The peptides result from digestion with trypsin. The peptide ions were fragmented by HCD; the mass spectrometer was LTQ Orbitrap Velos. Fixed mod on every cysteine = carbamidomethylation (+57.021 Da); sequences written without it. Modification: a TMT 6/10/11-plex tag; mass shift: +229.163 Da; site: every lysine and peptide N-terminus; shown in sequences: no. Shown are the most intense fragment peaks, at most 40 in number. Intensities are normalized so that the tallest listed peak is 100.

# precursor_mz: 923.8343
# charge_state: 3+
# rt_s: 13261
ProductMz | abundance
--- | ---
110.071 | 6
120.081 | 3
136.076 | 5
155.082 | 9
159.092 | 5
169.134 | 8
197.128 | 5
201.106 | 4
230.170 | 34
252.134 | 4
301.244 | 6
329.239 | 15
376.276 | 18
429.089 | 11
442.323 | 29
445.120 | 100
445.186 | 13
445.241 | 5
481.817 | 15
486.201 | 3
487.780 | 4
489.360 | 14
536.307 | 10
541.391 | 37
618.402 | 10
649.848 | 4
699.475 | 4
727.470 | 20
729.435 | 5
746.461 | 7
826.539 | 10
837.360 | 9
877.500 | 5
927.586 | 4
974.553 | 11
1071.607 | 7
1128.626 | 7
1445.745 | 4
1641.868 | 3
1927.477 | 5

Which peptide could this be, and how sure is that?
VLVWVTDGGSSDPVGPPMQELK [firm]

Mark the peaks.
internal-GP	155.082
W immonium	159.092
internal-PV-28	169.134
internal-PV	197.128
intact tag	230.170
internal-GPP	252.134
a1	301.244
b1	329.239
y1	376.276
b2	442.323
internal-PMQE	486.201
y6(2+)	487.780
y2	489.360
y7(2+)	536.307
b3	541.391
y3	618.402
a4	699.475
b4	727.470
y4-17	729.435
y4	746.461
b5	826.539
y5	877.500
b6	927.586
y6	974.553
y7	1071.607
y8	1128.626
b12	1445.745
b14	1641.868

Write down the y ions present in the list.
y1, y2, y3, y4, y5, y6, y7 and y8.

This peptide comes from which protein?
von Willebrand factor A domain-containing protein 1 (VWA1, Q6PCB0), residues 138 to 159.

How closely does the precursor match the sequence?
The calculated m/z is 923.8348, so the error is -0.5 ppm.

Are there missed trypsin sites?
Missed sites: 0.